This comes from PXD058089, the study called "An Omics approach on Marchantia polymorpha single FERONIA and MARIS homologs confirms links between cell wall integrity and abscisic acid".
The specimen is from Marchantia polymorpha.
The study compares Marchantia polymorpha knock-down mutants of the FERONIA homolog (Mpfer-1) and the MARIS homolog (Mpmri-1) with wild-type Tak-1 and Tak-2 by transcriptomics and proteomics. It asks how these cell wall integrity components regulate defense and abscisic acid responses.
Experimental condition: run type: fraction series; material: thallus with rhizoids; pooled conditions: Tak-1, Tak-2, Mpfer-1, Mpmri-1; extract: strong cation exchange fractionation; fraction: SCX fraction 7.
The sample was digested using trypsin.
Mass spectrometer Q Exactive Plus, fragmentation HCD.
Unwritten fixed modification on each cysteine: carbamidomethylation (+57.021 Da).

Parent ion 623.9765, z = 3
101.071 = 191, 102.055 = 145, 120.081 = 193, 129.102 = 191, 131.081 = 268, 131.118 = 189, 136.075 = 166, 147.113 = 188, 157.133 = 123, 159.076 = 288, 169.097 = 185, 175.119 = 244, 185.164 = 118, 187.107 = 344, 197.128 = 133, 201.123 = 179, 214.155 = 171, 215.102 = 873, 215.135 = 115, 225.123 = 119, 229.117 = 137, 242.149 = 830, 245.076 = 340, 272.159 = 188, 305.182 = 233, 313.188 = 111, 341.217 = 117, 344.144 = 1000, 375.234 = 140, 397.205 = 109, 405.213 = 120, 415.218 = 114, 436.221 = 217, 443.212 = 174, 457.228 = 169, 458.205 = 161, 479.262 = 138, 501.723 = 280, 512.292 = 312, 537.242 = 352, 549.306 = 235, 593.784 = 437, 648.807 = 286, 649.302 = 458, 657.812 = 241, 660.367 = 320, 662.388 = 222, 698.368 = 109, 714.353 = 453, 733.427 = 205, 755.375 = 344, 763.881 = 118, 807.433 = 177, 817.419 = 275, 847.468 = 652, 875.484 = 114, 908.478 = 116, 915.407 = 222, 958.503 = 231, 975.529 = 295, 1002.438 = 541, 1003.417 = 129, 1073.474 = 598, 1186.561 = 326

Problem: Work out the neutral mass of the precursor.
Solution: 1868.908 Da, where the mass equals 3 times (m/z − 1.00728).

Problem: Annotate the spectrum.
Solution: 101.071: immonium Q | 102.055: immonium E | 175.119: y1 | 187.107: a2 | 201.123: SI internal | 214.155: LQ-CO internal | 215.102: b2 | 229.117: EV internal | 242.149: LQ internal | 245.076: DE internal | 313.188: QLA internal | 341.217: VLQ internal | 344.144: b3 | 375.234: y3 | 415.218: a4 | 443.212: b4 | 457.228: DEVL internal | 458.205: y8++ | 501.723: y9++ | 512.292: y4 | 537.242: y10++ | 593.784: y11++ | 648.807: y12-H2O++ | 649.302: y12-NH3++ | 657.812: y12++ | 714.353: y13++ | 755.375: y7 | 763.881: y14++ | 915.407: y8 | 1002.438: y9 | 1073.474: y10 | 1186.561: y11

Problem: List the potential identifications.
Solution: VDEVLQLASCGADHSIR, probability 0.99
Probable co-eluting peptide: SALQNALLMSAK [z=2] - 147.113: y1 | 159.076: b2 | 272.159: b3 | 305.182: y3 | 436.221: y4 | 549.306: y5 | 662.388: y6 | 733.427: y7 | 847.468: y8 | 975.529: y9